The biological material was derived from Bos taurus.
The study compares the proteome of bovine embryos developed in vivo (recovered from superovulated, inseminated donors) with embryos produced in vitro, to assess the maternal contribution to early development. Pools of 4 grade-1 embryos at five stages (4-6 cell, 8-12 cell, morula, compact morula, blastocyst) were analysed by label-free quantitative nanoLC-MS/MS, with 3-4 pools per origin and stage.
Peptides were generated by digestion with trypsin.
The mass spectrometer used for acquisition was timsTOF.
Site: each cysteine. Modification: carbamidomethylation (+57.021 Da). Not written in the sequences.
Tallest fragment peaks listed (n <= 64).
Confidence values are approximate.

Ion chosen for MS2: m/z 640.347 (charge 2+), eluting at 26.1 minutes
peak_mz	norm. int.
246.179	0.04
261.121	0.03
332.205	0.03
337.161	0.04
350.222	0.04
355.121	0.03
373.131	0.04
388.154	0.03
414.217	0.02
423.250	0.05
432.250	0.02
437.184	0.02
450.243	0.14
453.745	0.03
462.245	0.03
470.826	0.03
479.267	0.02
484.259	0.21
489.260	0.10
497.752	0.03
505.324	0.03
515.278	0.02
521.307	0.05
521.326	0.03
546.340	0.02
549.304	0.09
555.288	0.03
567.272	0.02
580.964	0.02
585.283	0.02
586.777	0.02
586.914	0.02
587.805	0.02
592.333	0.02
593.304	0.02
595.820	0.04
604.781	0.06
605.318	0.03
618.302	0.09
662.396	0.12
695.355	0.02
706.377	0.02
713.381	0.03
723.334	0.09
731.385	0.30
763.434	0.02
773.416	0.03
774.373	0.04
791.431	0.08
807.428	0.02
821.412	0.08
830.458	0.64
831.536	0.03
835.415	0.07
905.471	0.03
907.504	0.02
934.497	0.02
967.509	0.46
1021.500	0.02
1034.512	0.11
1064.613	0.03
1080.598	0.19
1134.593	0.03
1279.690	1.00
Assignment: AQIHVLEGGEVK
Reliability: high, 99%
Molecular formula: C56H94N16O18
Explained intensity: 73%
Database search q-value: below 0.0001
Source protein: DNA ligase (LIG1, A0A3S5ZPU0)
Position in protein: 723-734
Taxon: Bos taurus
Ion assignments:
* 246.179 = y(2)
* 373.131 = int. EGGE
* 432.250 = y(4)
* 450.243 = b(4)
* 484.259 = y(9)++
* 489.260 = y(5)
* 549.304 = b(5)
* 595.820 = y(11)-H2O++
* 618.302 = y(6)
* 662.396 = b(6)
* 713.381 = y(7)-H2O
* 731.385 = y(7)
* 763.434 = a(7)
* 773.416 = b(7)-H2O
* 791.431 = b(7)
* 830.458 = y(8)
* 905.471 = b(9)
* 967.509 = y(9)
* 1034.512 = b(10)
* 1080.598 = y(10)
* 1279.690 = parent